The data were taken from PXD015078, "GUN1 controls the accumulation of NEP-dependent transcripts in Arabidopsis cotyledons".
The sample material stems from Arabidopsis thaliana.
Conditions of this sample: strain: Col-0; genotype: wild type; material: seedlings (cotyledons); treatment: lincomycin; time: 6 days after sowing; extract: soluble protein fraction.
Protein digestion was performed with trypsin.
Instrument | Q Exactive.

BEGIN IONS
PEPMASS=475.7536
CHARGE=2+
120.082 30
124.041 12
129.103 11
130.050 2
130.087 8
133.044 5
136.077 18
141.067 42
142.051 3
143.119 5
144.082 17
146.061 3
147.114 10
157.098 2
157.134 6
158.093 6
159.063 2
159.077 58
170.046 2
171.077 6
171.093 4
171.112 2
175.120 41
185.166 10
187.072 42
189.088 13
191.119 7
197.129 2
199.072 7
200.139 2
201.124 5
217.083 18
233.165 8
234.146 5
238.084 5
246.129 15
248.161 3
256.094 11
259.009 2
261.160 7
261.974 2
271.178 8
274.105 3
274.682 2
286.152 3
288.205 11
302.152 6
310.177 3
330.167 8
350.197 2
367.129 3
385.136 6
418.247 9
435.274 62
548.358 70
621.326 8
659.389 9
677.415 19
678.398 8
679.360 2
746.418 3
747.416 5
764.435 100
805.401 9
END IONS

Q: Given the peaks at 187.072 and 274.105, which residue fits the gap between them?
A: The peaks are 87.033 apart, matching serine (S) with residue mass 87.032.

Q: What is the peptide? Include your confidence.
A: GESEIFLR 0.99

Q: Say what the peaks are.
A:
175.120 y1
288.205 y2
435.274 y3
548.358 y4
274.682 y4++
764.435 y6
187.072 b2
274.105 b3
158.093 y1-NH3
271.178 y2-NH3
418.247 y3-NH3
659.389 y5-H2O
746.418 y6-H2O
256.094 b3-H2O
385.136 b4-H2O
159.077 a2
189.088 int(ES-CO)
199.072 int(ES-H2O)
217.083 int(ES)
233.165 int(IF-CO)
261.160 int(IF)
330.167 int(SEI)
120.082 F immonium

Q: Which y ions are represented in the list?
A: y1, y2, y3, y4 and y6.

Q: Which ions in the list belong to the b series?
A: b2 and b3.

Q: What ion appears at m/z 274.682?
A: The peak at m/z 274.682 is the ion y4++, which here means the last 4 residues (IFLR), charge 2+.

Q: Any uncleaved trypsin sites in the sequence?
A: No, none.